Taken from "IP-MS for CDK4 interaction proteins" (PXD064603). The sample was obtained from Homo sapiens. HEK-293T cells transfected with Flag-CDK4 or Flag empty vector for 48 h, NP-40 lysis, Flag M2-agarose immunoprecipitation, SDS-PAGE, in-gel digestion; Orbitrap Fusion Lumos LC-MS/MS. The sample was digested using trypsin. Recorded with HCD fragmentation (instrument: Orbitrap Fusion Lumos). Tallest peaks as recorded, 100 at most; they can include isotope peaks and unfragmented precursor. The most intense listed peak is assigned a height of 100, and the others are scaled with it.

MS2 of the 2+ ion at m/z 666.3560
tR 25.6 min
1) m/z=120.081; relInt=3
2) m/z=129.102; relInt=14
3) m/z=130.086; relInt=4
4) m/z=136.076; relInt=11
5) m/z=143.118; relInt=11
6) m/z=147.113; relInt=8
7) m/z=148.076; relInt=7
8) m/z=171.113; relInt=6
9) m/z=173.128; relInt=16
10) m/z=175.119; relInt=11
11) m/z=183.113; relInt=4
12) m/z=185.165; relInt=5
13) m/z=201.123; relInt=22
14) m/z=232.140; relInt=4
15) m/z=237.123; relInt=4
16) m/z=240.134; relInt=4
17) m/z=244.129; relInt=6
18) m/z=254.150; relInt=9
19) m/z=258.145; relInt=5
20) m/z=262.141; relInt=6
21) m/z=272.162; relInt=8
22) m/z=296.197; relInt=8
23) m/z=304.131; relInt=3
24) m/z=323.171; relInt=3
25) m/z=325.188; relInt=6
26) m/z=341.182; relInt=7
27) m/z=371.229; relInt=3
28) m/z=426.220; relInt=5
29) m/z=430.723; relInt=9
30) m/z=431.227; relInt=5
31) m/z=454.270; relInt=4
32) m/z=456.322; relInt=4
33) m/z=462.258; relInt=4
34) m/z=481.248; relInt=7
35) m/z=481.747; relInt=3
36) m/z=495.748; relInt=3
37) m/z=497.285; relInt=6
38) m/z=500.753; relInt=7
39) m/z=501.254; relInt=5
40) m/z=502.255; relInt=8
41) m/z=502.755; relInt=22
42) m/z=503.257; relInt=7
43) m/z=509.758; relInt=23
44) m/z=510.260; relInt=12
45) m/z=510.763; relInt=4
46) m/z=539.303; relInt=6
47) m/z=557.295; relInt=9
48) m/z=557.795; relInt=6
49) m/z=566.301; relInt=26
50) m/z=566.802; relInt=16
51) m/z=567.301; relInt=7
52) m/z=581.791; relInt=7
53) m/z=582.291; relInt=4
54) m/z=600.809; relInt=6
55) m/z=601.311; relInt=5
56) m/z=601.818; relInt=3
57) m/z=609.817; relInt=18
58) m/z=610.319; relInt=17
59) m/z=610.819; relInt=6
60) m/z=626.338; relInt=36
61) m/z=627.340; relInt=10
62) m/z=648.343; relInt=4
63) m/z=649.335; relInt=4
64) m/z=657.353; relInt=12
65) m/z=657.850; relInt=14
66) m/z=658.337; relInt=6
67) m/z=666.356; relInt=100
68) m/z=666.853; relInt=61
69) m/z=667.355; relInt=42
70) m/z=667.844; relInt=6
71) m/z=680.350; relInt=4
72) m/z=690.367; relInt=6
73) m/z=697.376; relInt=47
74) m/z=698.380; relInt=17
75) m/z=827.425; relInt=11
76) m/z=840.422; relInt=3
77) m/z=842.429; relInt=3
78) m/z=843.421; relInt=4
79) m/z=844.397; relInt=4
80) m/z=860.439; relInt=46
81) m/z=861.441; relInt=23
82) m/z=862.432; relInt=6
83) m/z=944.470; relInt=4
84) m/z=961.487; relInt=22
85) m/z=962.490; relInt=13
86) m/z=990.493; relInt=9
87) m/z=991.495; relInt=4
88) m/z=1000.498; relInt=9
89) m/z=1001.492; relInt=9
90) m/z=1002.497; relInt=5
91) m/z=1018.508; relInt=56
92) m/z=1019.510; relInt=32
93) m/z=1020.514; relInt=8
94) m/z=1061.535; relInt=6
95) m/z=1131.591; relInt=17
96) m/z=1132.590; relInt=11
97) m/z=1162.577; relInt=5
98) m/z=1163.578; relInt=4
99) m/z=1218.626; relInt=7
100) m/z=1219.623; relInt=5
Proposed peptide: LSLGTYASLH[+57.0215]GR (90%)
Modifications: carbamidomethylation on H10 | Elemental formula: C58H94N18O18 | Cleavages seen: 11 of 11 | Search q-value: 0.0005 | Source protein: LIM domain and actin-binding protein 1 (LIMA1, Q9UHB6) | Organism: Homo sapiens
What each peak is: [(175.119, "y1"), (232.140, "y2"), (426.220, "y3"), (539.303, "y4"), (626.338, "y5"), (697.376, "y6"), (860.439, "y7"), (430.723, "y7++"), (961.487, "y8"), (481.248, "y8++"), (1018.508, "y9"), (509.758, "y9++"), (1131.591, "y10"), (566.301, "y10++"), (1218.626, "y11"), (609.817, "y11++"), (201.123, "b2"), (371.229, "b4"), (680.350, "y6-NH3"), (842.429, "y7-H2O"), (843.421, "y7-NH3"), (1000.498, "y9-H2O"), (500.753, "y9-H2O++"), (557.295, "y10-H2O++"), (600.809, "y11-H2O++"), (183.113, "b2-H2O"), (296.197, "b3-H2O"), (454.270, "b5-H2O"), (173.128, "a2"), (657.353, "p-H2O++"), (657.850, "p-NH3++"), (666.356, "p++"), (143.118, "int LG-CO"), (171.113, "int LG"), (240.134, "int SLG-H2O"), (254.150, "int LGT-H2O"), (258.145, "int SLG"), (272.162, "int LGT"), (136.076, "Y immonium"), (431.227, "y7++ 13C"), (481.747, "y8++ 13C"), (501.254, "y9-H2O++ 13C"), (510.260, "y9++ 13C"), (510.763, "y9++ 13C2"), (557.795, "y10-H2O++ 13C"), (566.802, "y10++ 13C"), (567.301, "y10++ 13C2"), (601.311, "y11-H2O++ 13C"), (601.818, "y11-H2O++ 13C2"), (610.319, "y11++ 13C"), (610.819, "y11++ 13C2"), (627.340, "y5 13C"), (666.853, "p++ 13C"), (667.355, "p++ 13C2"), (698.380, "y6 13C"), (861.441, "y7 13C"), (962.490, "y8 13C"), (1001.492, "y9-H2O 13C"), (1002.497, "y9-H2O 13C2"), (1019.510, "y9 13C"), (1020.514, "y9 13C2"), (1132.590, "y10 13C"), (1219.623, "y11 13C")]